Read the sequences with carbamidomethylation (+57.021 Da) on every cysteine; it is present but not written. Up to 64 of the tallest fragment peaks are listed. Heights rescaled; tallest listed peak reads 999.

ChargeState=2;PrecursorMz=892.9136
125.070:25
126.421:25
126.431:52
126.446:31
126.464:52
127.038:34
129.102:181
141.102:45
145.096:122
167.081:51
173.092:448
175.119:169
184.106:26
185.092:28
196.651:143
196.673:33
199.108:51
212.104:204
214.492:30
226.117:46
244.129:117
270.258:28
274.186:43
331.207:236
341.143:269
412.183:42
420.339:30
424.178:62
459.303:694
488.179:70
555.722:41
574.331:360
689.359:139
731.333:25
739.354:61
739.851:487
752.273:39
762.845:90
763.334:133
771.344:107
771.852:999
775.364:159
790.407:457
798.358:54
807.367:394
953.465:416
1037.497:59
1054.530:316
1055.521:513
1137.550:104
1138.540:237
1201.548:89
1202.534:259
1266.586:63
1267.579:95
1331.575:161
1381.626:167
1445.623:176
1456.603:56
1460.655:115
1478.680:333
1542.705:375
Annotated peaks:
| m/z | ion |
|---|---|
| 459.303 | y4 |
| 790.407 | y7 |
| 173.092 | b2 |
| 953.465 | y8 |
| 574.331 | y5 |
| 1054.530 | y9 |
| 341.143 | internal PNE |
| 331.207 | y3 |
| 175.119 | y1 |
| 689.359 | y6 |
| 145.096 | a2 |
| 244.129 | b3 |
| 771.344 | y13++ |
| 1137.550 | y10-CH4SO |
| 1267.579 | y11-CH4SO isotope |
| 762.845 | y13-NH3++ |
| 1201.548 | y10 |
| 488.179 | internal PNEM(ox) |
| 1266.586 | y11-CH4SO |
| 1037.497 | y9-NH3 |
| 798.358 | y14-NH3++ |
| 226.117 | b3-H2O |
| 274.186 | y2 |
| 412.183 | internal APNE |
Match: TAAPNEM(ox)TYTDDKGVR (99%)
Modifications: oxidation on M7
Molecular formula: C73H117N21O29S
Calculated mass: 1783.8047 Da
Precursor error: +4.5 ppm
Cleavages seen: 12 of 15
Source protein: Uncharacterized protein (SMACR_09191, A0A8S8ZWD1)
Protein positions: 62-77
Organism: Sordaria macrospora
Neutral mass: 1783.813 Da

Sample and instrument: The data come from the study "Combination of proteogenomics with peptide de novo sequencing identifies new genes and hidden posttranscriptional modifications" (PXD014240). Organism of origin: Sordaria macrospora. Conditions of this sample: strain: R19027 (wild type); genotype: wild type; genome: PRJNA391581; material: mycelium; time: 7 days; medium: BMM liquid medium; method: trypsin digestion, pH 8. Digestion protease: trypsin.